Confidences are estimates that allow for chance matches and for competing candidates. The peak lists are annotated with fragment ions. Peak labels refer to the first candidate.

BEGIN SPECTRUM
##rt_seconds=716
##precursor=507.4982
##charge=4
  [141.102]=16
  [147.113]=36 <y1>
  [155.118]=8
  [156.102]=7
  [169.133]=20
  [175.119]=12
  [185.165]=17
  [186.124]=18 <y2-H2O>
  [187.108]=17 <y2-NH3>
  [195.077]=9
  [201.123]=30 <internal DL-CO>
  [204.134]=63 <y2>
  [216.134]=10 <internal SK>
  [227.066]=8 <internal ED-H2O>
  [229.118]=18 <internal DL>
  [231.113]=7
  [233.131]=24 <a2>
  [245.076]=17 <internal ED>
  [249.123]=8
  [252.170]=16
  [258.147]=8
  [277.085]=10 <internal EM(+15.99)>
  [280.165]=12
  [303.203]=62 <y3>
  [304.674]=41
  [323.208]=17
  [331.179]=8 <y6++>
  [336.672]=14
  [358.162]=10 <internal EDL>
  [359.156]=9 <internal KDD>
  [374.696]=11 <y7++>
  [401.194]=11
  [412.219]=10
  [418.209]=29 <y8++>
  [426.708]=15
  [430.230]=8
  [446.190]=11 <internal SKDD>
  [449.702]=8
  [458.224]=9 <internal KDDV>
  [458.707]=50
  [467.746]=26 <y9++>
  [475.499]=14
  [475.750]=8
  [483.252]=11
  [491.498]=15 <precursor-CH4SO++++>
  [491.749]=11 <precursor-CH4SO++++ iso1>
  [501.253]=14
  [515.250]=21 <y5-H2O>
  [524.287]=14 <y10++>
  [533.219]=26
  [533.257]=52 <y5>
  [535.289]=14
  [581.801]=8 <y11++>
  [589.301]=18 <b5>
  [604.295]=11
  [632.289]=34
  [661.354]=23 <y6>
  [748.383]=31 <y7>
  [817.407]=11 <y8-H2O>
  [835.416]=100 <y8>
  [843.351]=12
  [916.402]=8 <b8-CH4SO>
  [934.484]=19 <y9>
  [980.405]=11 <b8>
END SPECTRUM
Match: M(+15.99)LKAEM(+15.99)EDLVSSKDDVGK, 0.99
Mods: oxidation on M1 and oxidation on M6
Calculated mass: 2025.9599 Da
Share of listed intensity explained: 63%
Cleavages seen: 11 of 17
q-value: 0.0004
From protein: Myosin-11 (Myh11, O08638)
Protein's organism: Mus musculus

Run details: Source species: Mus musculus. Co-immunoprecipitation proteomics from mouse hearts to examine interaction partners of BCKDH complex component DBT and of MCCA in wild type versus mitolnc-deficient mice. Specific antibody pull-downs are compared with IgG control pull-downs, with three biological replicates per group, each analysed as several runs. The digesting enzyme was trypsin. For these measurements the instrument was Q Exactive and fragmentation was done by HCD.